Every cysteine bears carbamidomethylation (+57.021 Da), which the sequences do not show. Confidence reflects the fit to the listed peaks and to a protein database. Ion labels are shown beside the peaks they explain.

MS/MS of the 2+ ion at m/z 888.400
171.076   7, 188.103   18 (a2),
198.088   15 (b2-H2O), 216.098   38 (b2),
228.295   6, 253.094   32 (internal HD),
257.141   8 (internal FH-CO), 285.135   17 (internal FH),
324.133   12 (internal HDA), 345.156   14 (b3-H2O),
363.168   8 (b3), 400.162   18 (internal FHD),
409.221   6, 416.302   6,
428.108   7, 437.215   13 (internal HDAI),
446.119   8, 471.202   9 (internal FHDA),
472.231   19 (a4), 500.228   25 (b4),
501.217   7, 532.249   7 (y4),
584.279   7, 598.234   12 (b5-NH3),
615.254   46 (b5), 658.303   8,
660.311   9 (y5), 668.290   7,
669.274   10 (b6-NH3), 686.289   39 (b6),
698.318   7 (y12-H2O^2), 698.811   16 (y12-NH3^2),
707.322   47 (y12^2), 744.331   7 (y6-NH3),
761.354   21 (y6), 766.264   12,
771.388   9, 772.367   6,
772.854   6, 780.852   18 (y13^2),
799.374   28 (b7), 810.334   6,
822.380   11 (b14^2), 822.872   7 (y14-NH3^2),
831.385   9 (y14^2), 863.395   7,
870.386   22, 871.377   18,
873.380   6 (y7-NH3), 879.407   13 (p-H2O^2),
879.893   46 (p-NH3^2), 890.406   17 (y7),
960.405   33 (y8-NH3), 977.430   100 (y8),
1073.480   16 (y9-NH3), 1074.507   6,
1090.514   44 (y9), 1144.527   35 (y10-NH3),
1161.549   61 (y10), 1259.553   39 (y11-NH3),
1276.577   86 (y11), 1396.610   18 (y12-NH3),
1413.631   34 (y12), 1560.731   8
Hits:
1) NTFHDAISETQRENN (confident, 99%)
Formula: C72H110N24O29
Calculated mass: 1774.7871 Da
Matched intensity: 87%
Taxon: Bombyx mori
Neutral mass: 1774.785 Da

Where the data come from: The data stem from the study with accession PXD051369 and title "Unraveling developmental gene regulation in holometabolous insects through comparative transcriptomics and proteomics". Sample origin: Bombyx mori. The sample: material: whole animal; time: egg, freshly laid (white); stage: egg. Digested with trypsin. Instrument used: Orbitrap Exploris 480. Fragmentation used: HCD.